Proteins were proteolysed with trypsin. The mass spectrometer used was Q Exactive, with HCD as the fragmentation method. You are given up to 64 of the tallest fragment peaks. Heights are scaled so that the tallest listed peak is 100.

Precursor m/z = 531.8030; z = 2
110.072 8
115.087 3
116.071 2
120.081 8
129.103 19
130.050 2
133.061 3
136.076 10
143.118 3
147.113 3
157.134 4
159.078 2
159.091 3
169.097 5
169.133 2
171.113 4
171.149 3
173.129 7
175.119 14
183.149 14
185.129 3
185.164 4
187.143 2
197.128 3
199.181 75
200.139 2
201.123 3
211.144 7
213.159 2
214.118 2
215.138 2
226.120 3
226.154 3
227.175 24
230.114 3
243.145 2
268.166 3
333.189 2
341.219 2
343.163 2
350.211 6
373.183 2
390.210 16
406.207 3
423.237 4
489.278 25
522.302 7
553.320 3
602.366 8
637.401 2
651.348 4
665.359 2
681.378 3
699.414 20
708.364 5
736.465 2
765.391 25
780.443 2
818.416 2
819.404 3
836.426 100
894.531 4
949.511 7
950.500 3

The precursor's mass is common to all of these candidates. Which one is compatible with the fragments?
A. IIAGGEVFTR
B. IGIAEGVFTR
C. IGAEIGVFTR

Final answer: A, IIAGGEVFTR. Matched b and y ions per candidate: 9 for A, 7 for B and 5 for C.

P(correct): 0.99
Peak labels: y8 836.426, a2 199.181, y7 765.391, b2 227.175, y1 175.119, immonium F 120.081, y9 949.511, y4 522.302, y6 708.364, y5 651.348, y3 423.237, int. IA-CO 157.134, int. IA 185.129, y8-NH3 819.404, y3-NH3 406.207, y8-H2O 818.416, int. GGEV 343.163